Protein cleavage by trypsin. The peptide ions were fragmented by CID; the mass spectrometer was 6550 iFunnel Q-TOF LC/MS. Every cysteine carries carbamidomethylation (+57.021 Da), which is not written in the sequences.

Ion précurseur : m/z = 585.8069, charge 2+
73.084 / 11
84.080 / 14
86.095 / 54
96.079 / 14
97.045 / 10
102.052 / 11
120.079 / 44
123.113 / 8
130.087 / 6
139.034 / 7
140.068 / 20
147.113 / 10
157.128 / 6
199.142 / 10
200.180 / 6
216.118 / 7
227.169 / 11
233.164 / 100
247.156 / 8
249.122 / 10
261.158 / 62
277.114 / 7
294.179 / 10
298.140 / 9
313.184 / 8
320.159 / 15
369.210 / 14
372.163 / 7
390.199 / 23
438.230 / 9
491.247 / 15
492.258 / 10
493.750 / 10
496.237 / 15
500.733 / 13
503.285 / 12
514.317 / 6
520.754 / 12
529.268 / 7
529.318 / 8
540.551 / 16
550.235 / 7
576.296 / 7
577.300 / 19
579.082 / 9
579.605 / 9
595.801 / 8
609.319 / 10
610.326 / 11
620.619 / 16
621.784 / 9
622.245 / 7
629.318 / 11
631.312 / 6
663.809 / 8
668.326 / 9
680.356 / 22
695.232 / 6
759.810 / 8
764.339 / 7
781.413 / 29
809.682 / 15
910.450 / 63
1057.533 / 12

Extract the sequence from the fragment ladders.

With a charge of 2+, the precursor at m/z 585.8069 amounts to 1169.599 Da as a neutral molecule.

The y-ion series, read from the C-terminus, with a start of 19.018 (water plus a proton):
y1 147.113: +128.095 = K
y2 294.179: +147.066 = F
y4 496.237: +202.058 = a gap that fits A + M, or D + S (order open)
y5 609.319: +113.082 = L/I
y6 680.356: +71.037 = A
y7 781.413: +101.057 = T
y8 910.450: +129.037 = E
Subtracting the last y ion from MH+: 260.16 = a gap that fits F + L/I (order open)

b series, read from the N-terminus, beginning at a proton (1.007):
b2 261.158: +260.151 = a gap that fits F + L/I (order open)
b3 390.199: +129.041 = E
b4 491.247: +101.048 = T

Together the steps give [260.151]ETAL[202.058]FK, with each open stretch written as its mass. Read L as L or I.

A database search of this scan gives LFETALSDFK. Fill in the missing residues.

260.151 Da is LF, whose residues add up to 260.152.
202.058 Da is SD, whose residues add up to 202.059.
Total: 1169.597 Da calculated, 1169.599 Da from the precursor.

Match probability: 0.99
Matched peaks:
  147.113 y(1)
  294.179 y(2)
  496.237 y(4)
  609.319 y(5)
  680.356 y(6)
  781.413 y(7)
  910.450 y(8)
  529.268 y(9)++
  261.158 b(2)
  390.199 b(3)
  491.247 b(4)
  130.087 y(1)-NH3
  520.754 y(9)-NH3++
  233.164 a(2)
  249.122 int. FE-CO
  277.114 int. FE
  84.080 K-NH3 immonium
  86.095 L/I immonium
  120.079 F immonium